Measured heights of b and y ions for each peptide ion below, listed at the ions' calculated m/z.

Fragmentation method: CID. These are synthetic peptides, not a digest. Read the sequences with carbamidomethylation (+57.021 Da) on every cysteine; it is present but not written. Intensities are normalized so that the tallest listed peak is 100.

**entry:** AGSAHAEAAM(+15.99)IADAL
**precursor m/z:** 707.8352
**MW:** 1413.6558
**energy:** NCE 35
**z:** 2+
peak 203.139 1 [y2]
peak 216.098 1 [b3]
peak 287.135 1 [b4]
peak 318.166 2 [y3]
peak 348.159 1 [b8^2]
peak 383.678 1 [b9^2]
peak 389.203 3 [y4]
peak 424.194 1 [b5]
peak 457.195 8 [b10^2]
peak 495.231 1 [b6]
peak 502.287 5 [y5]
peak 513.737 15 [b11^2]
peak 549.256 16 [b12^2]
peak 600.290 1 [y12^2]
peak 606.769 85 [b13^2]
peak 624.274 8 [b7]
peak 642.288 100 [b14^2]
peak 649.323 5 [y6]
peak 672.317 1 [y14^2]
peak 695.311 4 [b8]
peak 720.360 1 [y7]
peak 766.348 10 [b9]
peak 791.397 2 [y8]
peak 913.383 18 [b10]
peak 920.439 1 [y9]
peak 991.477 1 [y10]
peak 1026.467 16 [b11]
peak 1097.504 13 [b12]
peak 1128.535 1 [y11]
peak 1199.573 1 [y12]
peak 1212.531 3 [b13]
peak 1283.568 1 [b14]
peak 1286.604 1 [y13]

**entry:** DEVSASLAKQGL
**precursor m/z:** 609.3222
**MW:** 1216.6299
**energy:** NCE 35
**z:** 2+
peak 189.123 8 [y2]
peak 245.077 31 [b2]
peak 315.203 1 [y6^2]
peak 317.182 19 [y3]
peak 344.145 24 [b3]
peak 358.719 1 [y7^2]
peak 394.237 1 [y8^2]
peak 431.177 11 [b4]
peak 437.753 1 [y9^2]
peak 445.277 86 [y4]
peak 487.287 24 [y10^2]
peak 502.214 12 [b5]
peak 515.264 8 [b10^2]
peak 516.314 100 [y5]
peak 543.775 32 [b11^2]
peak 589.246 12 [b6]
peak 629.398 33 [y6]
peak 702.330 26 [b7]
peak 716.430 68 [y7]
peak 773.368 65 [b8]
peak 787.467 25 [y8]
peak 874.499 63 [y9]
peak 901.463 28 [b9]
peak 973.568 13 [y10]
peak 1029.521 49 [b10]
peak 1086.543 13 [b11]
peak 1102.610 1 [y11]

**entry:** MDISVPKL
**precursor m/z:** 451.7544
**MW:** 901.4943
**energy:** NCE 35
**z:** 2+
peak 132.102 1 [y1]
peak 247.075 54 [b2]
peak 260.197 7 [y2]
peak 272.179 1 [y5^2]
peak 328.721 11 [y6^2]
peak 357.250 82 [y3]
peak 360.159 33 [b3]
peak 386.207 13 [b7^2]
peak 386.234 13 [y7^2]
peak 447.191 1 [b4]
peak 456.318 6 [y4]
peak 543.350 100 [y5]
peak 546.259 16 [b5]
peak 643.312 1 [b6]
peak 656.434 81 [y6]
peak 771.407 41 [b7]
peak 771.461 41 [y7]

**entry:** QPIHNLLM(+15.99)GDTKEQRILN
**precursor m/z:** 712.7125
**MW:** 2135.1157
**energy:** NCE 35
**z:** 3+
peak 226.119 1 [b2]
peak 246.145 1 [y2]
peak 258.169 1 [y4^2]
peak 322.198 1 [y5^2]
peak 339.203 1 [b3]
peak 352.198 1 [b6^2]
peak 359.229 1 [y3]
peak 386.719 1 [y6^2]
peak 450.767 5 [y7^2]
peak 476.262 1 [b4]
peak 482.258 1 [b8^2]
peak 501.291 100 [y8^2]
peak 515.330 3 [y4]
peak 568.282 1 [b10^2]
peak 587.315 10 [y10^2]
peak 590.305 1 [b5]
peak 618.806 1 [b11^2]
peak 643.389 15 [y5]
peak 660.832 6 [y11^2]
peak 682.853 2 [b12^2]
peak 717.375 3 [y12^2]
peak 747.375 1 [b13^2]
peak 772.431 20 [y6]
peak 773.917 12 [y13^2]
peak 811.404 1 [b14^2]
peak 816.473 2 [b7]
peak 830.938 24 [y14^2]
peak 889.454 3 [b15^2]
peak 899.467 8 [y15^2]
peak 900.526 5 [y7]
peak 956.009 30 [y16^2]
peak 963.508 1 [b8]
peak 1001.574 6 [y8]
peak 1002.538 4 [b17^2]
peak 1004.536 1 [y17^2]
peak 1020.530 1 [b9]
peak 1116.601 1 [y9]
peak 1135.556 1 [b10]
peak 1173.622 2 [y10]
peak 1236.604 1 [b11]
peak 1320.658 1 [y11]
peak 1433.742 1 [y12]

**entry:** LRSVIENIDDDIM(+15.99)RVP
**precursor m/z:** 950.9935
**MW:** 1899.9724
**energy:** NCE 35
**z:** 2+
peak 270.192 1 [b2]
peak 357.224 3 [b3]
peak 371.240 1 [y3]
peak 456.293 1 [b4]
peak 518.276 2 [y4]
peak 520.790 1 [b9^2]
peak 569.377 4 [b5]
peak 578.304 1 [b10^2]
peak 602.287 3 [y10^2]
peak 631.360 40 [y5]
peak 635.817 1 [b11^2]
peak 698.420 24 [b6]
peak 723.351 2 [y12^2]
peak 746.387 65 [y6]
peak 765.877 2 [b13^2]
peak 812.462 39 [b7]
peak 843.928 33 [b14^2]
peak 861.413 67 [y7]
peak 893.462 95 [b15^2]
peak 894.451 26 [y15^2]
peak 925.547 12 [b8]
peak 976.440 3 [y8]
peak 1040.573 91 [b9]
peak 1089.525 1 [y9]
peak 1155.600 100 [b10]
peak 1203.567 19 [y10]
peak 1270.627 79 [b11]
peak 1332.610 1 [y11]
peak 1383.711 6 [b12]
peak 1445.694 3 [y12]
peak 1530.747 1 [b13]
peak 1631.795 2 [y14]

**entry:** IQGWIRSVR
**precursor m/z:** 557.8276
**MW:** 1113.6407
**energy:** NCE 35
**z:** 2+
peak 175.119 43 [y1]
peak 242.150 32 [b2]
peak 259.164 2 [y4^2]
peak 274.187 8 [y2]
peak 299.171 14 [b3]
peak 315.706 3 [y5^2]
peak 361.219 33 [y3]
peak 377.722 1 [b6^2]
peak 408.746 9 [y6^2]
peak 421.238 1 [b7^2]
peak 437.256 31 [y7^2]
peak 470.772 4 [b8^2]
peak 485.251 17 [b4]
peak 501.286 35 [y8^2]
peak 517.320 17 [y4]
peak 598.335 3 [b5]
peak 630.405 8 [y5]
peak 754.436 22 [b6]
peak 816.484 2 [y6]
peak 841.468 19 [b7]
peak 873.505 30 [y7]
peak 940.536 100 [b8]
peak 1001.564 1 [y8]

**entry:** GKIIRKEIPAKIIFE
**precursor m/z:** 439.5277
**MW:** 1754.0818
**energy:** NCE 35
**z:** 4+
peak 148.060 100 [y1]
peak 150.108 1 [b3^2]
peak 186.124 20 [b2]
peak 190.136 1 [b5^3]
peak 295.129 92 [y2]
peak 299.208 5 [b3]
peak 313.543 38 [b8^3]
peak 325.200 1 [y5^2]
peak 348.748 5 [b6^2]
peak 360.718 20 [y6^2]
peak 408.213 6 [y3]
peak 412.271 30 [b11^3]
peak 412.292 30 [b4]
peak 413.269 15 [b7^2]
peak 448.606 1 [y11^3]
peak 449.966 46 [b12^3]
peak 465.787 4 [y8^2]
peak 486.301 1 [y12^3]
peak 518.337 15 [b9^2]
peak 523.996 27 [y13^3]
peak 530.308 5 [y9^2]
peak 553.856 28 [b10^2]
peak 568.393 3 [b5]
peak 594.355 2 [y10^2]
peak 617.903 72 [b11^2]
peak 649.392 22 [y5]
peak 672.406 2 [y11^2]
peak 674.445 52 [b12^2]
peak 696.488 2 [b6]
peak 720.429 11 [y6]
peak 730.987 15 [b13^2]
peak 817.482 8 [y7]
peak 825.531 1 [b7]
peak 930.566 1 [y8]
peak 938.615 4 [b8]
peak 1106.704 1 [b10]

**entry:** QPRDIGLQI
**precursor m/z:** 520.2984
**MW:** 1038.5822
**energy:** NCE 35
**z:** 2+
peak 226.119 1 [b2]
peak 249.127 1 [b4^2]
peak 260.160 34 [y2]
peak 334.180 1 [b6^2]
peak 373.245 4 [y3]
peak 382.220 100 [b3]
peak 390.722 10 [b7^2]
peak 430.266 5 [y4]
peak 454.751 52 [b8^2]
peak 456.269 4 [y8^2]
peak 497.247 5 [b4]
peak 543.350 3 [y5]
peak 610.331 5 [b5]
peak 658.377 1 [y6]
peak 667.352 2 [b6]
peak 780.436 20 [b7]
peak 814.478 1 [y7]
peak 908.495 4 [b8]
peak 911.531 1 [y8]

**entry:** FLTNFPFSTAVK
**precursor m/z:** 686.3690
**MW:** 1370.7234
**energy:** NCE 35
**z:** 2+
peak 246.181 1 [y2]
peak 261.160 10 [b2]
peak 317.218 2 [y3]
peak 362.207 5 [b3]
peak 418.266 3 [y4]
peak 448.747 1 [y8^2]
peak 476.250 6 [b4]
peak 505.298 4 [y5]
peak 505.769 4 [y9^2]
peak 556.293 22 [y10^2]
peak 612.835 5 [y11^2]
peak 623.319 28 [b5]
peak 652.366 3 [y6]
peak 720.372 1 [b6]
peak 749.419 100 [y7]
peak 867.440 1 [b7]
peak 896.488 30 [y8]
peak 954.472 1 [b8]
peak 1010.531 20 [y9]
peak 1055.520 1 [b9]
peak 1111.578 55 [y10]
peak 1126.557 1 [b10]
peak 1224.662 1 [y11]
peak 1225.625 5 [b11]

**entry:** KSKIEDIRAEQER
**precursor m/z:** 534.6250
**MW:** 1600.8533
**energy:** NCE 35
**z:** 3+
peak 175.119 1 [y1]
peak 216.134 1 [b2]
peak 229.160 1 [b4^2]
peak 281.135 1 [y4^2]
peak 304.162 1 [y2]
peak 316.654 1 [y5^2]
peak 344.229 1 [b3]
peak 351.195 1 [b6^2]
peak 394.704 1 [y6^2]
peak 432.220 1 [y3]
peak 451.246 100 [y7^2]
peak 457.313 1 [b4]
peak 508.760 2 [y8^2]
peak 561.263 1 [y4]
peak 573.281 2 [y9^2]
peak 586.356 1 [b5]
peak 629.823 2 [y10^2]
peak 632.300 1 [y5]
peak 649.857 1 [b11^2]
peak 693.870 5 [y11^2]
peak 701.383 26 [b6]
peak 714.378 2 [b12^2]
peak 737.386 12 [y12^2]
peak 788.401 1 [y6]
peak 814.467 1 [b7]
peak 901.485 1 [y7]
peak 1016.512 1 [y8]
peak 1041.605 1 [b9]
peak 1170.648 1 [b10]

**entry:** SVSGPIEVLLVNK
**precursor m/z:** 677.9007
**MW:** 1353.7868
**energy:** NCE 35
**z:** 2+
peak 261.156 16 [y2]
peak 274.140 3 [b3]
peak 331.161 2 [b4]
peak 343.234 1 [y6^2]
peak 360.224 15 [y3]
peak 407.755 1 [y7^2]
peak 428.214 1 [b5]
peak 473.308 24 [y4]
peak 512.824 18 [y9^2]
peak 541.298 8 [b6]
peak 541.334 8 [y10^2]
peak 584.850 100 [y11^2]
peak 586.392 17 [y5]
peak 634.385 3 [y12^2]
peak 670.341 2 [b7]
peak 685.461 11 [y6]
peak 769.409 3 [b8]
peak 814.503 13 [y7]
peak 882.493 5 [b9]
peak 927.587 2 [y8]
peak 995.577 6 [b10]
peak 1024.640 23 [y9]
peak 1081.662 16 [y10]
peak 1094.646 8 [b11]
peak 1168.694 49 [y11]
peak 1208.688 2 [b12]

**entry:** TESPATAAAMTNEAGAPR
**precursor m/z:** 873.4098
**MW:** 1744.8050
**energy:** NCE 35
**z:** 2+
peak 272.172 19 [y2]
peak 318.130 2 [b3]
peak 343.209 15 [y3]
peak 400.230 32 [y4]
peak 415.182 3 [b4]
peak 471.267 21 [y5]
peak 486.219 8 [b5]
peak 509.243 2 [y10^2]
peak 580.280 1 [y12^2]
peak 587.267 13 [b6]
peak 600.310 12 [y6]
peak 658.304 23 [b7]
peak 666.322 6 [y14^2]
peak 714.353 100 [y7]
peak 714.849 100 [y15^2]
peak 729.341 25 [b8]
peak 758.365 61 [y16^2]
peak 800.378 29 [b9]
peak 815.401 69 [y8]
peak 822.886 2 [y17^2]
peak 931.419 19 [b10]
peak 946.441 77 [y9]
peak 1017.478 90 [y10]
peak 1032.467 8 [b11]
peak 1088.515 84 [y11]
peak 1146.510 11 [b12]
peak 1159.552 44 [y12]
peak 1260.600 27 [y13]
peak 1275.552 10 [b13]
peak 1331.637 2 [y14]
peak 1346.589 17 [b14]
peak 1403.611 16 [b15]
peak 1428.690 9 [y15]
peak 1474.648 30 [b16]
peak 1515.722 2 [y16]
peak 1571.701 5 [b17]
peak 1644.765 1 [y17]

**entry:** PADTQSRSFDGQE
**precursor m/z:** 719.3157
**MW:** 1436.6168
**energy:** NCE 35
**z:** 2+
peak 276.119 7 [y2]
peak 284.124 19 [b3]
peak 333.140 8 [y3]
peak 385.172 8 [b4]
peak 419.688 1 [y7^2]
peak 422.201 1 [b8^2]
peak 448.167 35 [y4]
peak 513.230 10 [b5]
peak 527.233 1 [y9^2]
peak 553.249 27 [b10^2]
peak 577.757 2 [y10^2]
peak 581.760 3 [b11^2]
peak 595.236 13 [y5]
peak 600.262 5 [b6]
peak 635.271 2 [y11^2]
peak 645.789 73 [b12^2]
peak 670.789 3 [y12^2]
peak 682.268 14 [y6]
peak 756.363 27 [b7]
peak 838.369 16 [y7]
peak 843.396 14 [b8]
peak 925.401 34 [y8]
peak 990.464 100 [b9]
peak 1053.460 11 [y9]
peak 1105.491 65 [b10]
peak 1154.507 17 [y10]
peak 1162.512 20 [b11]
peak 1269.534 18 [y11]
peak 1290.571 2 [b12]
peak 1340.571 6 [y12]

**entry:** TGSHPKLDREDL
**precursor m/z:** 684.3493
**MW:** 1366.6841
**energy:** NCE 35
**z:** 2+
peak 246.108 1 [b3]
peak 247.129 1 [y2]
peak 383.167 22 [b4]
peak 480.220 2 [b5]
peak 493.269 7 [y8^2]
peak 496.767 4 [b9^2]
peak 532.273 19 [y4]
peak 561.289 14 [b10^2]
peak 561.799 14 [y9^2]
peak 605.315 8 [y10^2]
peak 608.315 4 [b6]
peak 618.802 67 [b11^2]
peak 633.826 5 [y11^2]
peak 647.299 9 [y5]
peak 721.399 2 [b7]
peak 760.384 11 [y6]
peak 836.426 14 [b8]
peak 888.479 7 [y7]
peak 985.531 100 [y8]
peak 992.527 1 [b9]
peak 1122.590 1 [y9]
peak 1209.622 1 [y10]